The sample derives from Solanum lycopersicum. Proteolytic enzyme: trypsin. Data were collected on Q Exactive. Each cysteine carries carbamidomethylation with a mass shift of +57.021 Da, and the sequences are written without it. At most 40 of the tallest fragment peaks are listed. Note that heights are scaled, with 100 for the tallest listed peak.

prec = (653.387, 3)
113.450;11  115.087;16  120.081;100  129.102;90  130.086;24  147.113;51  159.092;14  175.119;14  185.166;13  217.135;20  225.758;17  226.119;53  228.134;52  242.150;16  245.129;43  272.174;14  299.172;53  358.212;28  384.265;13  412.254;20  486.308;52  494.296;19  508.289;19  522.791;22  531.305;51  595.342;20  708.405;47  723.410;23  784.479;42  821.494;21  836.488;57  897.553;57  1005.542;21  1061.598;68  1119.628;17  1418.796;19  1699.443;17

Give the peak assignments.
- 120.081: Imm-F
- 129.102: y1-H2O
- 130.086: y1-NH3
- 147.113: y1
- 217.135: internal PF-CO
- 226.119: internal PQ
- 228.134: b3
- 242.150: internal QL
- 245.129: internal PF
- 299.172: b4
- 358.212: internal PFL
- 412.254: b5
- 486.308: internal LKPF
- 494.296: y4
- 522.791: y9-NH3(2+)
- 531.305: y9(2+)
- 595.342: y5
- 723.410: y6
- 784.479: b8
- 821.494: y14-H2O(2+)
- 836.488: y7
- 897.553: b9
- 1061.598: y9
- 1418.796: y12

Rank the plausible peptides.
GGIALKPFLPQLQTTFVK, 0.99

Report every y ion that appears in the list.
y1, y4, y5, y6, y7, y9 and y12.

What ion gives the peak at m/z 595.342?
The ion observed at m/z 595.342 is y5. It represents the last 5 residues (TTFVK), charge 1+.

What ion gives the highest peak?
m/z 120.081 is labelled Imm-F, which refers to the immonium ion of phenylalanine.

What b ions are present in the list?
b3, b4, b5, b8 and b9.